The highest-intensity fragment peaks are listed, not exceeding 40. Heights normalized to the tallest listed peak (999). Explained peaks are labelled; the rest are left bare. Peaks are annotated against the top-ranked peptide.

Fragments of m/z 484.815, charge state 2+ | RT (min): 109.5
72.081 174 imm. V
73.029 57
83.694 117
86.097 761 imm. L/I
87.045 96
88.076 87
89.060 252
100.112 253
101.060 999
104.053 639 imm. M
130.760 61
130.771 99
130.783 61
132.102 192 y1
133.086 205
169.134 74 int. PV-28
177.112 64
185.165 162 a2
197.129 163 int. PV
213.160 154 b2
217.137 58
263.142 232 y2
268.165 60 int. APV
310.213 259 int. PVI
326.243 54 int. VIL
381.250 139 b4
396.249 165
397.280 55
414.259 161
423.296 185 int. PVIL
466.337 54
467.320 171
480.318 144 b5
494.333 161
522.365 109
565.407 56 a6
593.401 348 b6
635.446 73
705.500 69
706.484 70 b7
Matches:
1. VLAPVILML (medium)
2. LVIPLGIML (very low)
More than one peptide fits the precursor and some of the fragments.
Observed mass: 967.615 Da

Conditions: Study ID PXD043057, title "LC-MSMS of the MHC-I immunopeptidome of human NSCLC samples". The sample was taken from Homo sapiens. The sample: material: lung tumor tissue; clinical group: non-small cell lung carcinoma; extract: MHC class I immunoprecipitation (W6/32), eluted peptides. The samples were not digested with a protease. The experiment used orbitrap as its mass spectrometer.